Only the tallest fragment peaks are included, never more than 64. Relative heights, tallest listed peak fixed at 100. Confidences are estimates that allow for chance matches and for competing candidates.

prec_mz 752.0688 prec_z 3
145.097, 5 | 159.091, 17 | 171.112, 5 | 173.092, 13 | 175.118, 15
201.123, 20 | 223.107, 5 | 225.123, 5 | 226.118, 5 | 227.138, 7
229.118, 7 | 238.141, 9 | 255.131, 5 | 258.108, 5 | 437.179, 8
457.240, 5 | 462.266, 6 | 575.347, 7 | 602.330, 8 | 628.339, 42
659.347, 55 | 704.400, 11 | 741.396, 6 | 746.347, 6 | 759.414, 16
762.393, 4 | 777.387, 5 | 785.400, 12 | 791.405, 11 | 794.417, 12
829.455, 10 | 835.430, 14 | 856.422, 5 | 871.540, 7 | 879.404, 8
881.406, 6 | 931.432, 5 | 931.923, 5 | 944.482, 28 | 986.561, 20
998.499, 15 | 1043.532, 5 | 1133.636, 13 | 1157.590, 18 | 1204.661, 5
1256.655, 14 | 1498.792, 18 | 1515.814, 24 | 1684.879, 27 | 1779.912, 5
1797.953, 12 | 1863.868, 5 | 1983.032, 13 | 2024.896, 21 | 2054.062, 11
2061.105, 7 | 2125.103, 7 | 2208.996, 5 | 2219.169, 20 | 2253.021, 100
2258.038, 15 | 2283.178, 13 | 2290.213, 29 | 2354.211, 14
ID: TAVNALWGK(+57.02)VNVDAVGGEALGR
Confidence: moderate, 75%
Measured neutral mass: 2253.185 Da
Ion assignments: 145.097 (a(2)), 159.091 (imm W), 173.092 (b(2)), 175.118 (y(1)), 258.108 (int. GEA), 457.240 (b(5)), 602.330 (y(6)), 659.347 (y(7)), 741.396 (y(8)-NH3), 829.455 (y(9)), 944.482 (y(10)), 1043.532 (y(11)), 1157.590 (y(12)), 1256.655 (y(13)), 1498.792 (y(15)), 1684.879 (y(16)), 1797.953 (y(17)), 1983.032 (y(19))

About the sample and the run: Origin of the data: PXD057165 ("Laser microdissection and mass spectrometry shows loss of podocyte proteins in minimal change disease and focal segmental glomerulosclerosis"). The sample was sourced from Homo sapiens. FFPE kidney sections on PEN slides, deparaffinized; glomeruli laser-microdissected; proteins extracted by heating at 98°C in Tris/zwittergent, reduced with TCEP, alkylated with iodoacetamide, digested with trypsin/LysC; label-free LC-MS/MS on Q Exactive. Sample details: material: kidney glomeruli (laser-microdissected, FFPE biopsy); clinical group: membranous nephropathy. The proteins had been digested by trypsin. Acquisition was done on Q Exactive.